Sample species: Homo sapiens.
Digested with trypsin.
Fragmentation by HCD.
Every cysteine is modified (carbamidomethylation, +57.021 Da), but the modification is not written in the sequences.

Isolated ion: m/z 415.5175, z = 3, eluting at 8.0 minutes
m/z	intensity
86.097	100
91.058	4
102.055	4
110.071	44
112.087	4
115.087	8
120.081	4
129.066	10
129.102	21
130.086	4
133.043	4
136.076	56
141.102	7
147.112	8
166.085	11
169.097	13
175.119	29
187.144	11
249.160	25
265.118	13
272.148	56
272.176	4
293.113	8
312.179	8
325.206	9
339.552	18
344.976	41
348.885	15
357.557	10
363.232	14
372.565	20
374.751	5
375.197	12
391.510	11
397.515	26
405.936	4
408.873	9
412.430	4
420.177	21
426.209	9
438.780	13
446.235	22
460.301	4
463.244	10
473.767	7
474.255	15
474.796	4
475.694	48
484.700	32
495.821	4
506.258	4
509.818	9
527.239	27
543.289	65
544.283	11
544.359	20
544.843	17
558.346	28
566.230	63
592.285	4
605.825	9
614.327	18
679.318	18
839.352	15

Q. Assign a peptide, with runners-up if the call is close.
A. LYECSECRK [confident]

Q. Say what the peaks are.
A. 86.097 (L/I immonium), 102.055 (E immonium), 112.087 (R-NH3 immonium), 129.102 (y1-H2O), 130.086 (y1-NH3), 133.043 (C(cam) immonium), 136.076 (Y immonium), 147.112 (y1), 249.160 (a2), 420.177 (y6++), 463.244 (y3), 475.694 (y7-H2O++), 484.700 (y7++), 566.230 (b4), 592.285 (y4), 679.318 (y5), 839.352 (y6)